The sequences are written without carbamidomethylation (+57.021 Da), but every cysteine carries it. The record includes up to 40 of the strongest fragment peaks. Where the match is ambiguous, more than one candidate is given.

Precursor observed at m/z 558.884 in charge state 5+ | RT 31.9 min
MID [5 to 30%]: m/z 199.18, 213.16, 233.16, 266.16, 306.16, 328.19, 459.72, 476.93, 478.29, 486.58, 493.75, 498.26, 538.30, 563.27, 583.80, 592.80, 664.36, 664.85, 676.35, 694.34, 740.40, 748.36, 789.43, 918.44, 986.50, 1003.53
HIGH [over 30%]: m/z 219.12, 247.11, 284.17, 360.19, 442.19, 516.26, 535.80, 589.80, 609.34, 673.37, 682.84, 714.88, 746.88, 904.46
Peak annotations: a2 = 219.12 | b2 = 247.11 | y2-H2O = 266.16 | y2 = 284.17 | b3 = 360.19 | PQTD internal = 442.19 | y7 2+ = 459.72 | b9 2+ = 493.75 | y8 2+ = 516.26 | b11-H2O 2+ = 583.80 | y9 2+ = 589.80 | b11 2+ = 592.80 | y10 2+ = 682.84 | y5 = 694.34 | y7 = 918.44 | b9 = 986.50
Peptide: M(ox)VLGKPQTDPTLEWFLSHCHIHK
ID confidence: probable
Alternatives: none in contention
Mods: oxidation on M1
Backbone bonds with an ion: 10 of 22
Protein match: Cyclic AMP receptor protein (crp, B6EML7)
Organism: Aliivibrio salmonicida
Order taken from the database: M1-V2, G4-D9, P10-T11, L12-E13, S17-H18, C19-I21, H22-K23

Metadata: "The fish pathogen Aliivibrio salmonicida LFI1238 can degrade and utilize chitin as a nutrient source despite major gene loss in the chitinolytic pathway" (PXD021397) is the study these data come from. Organism: Aliivibrio salmonicida LFI1238. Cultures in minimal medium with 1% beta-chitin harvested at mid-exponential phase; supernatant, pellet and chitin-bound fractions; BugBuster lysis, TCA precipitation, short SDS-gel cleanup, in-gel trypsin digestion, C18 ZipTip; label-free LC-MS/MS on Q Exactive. Sample details: strain: LFI1238; medium: minimal medium with 1% beta-chitin as sole carbon source; time: mid-exponential phase. The sample was digested using trypsin. Instrument and fragmentation method: Q Exactive, HCD.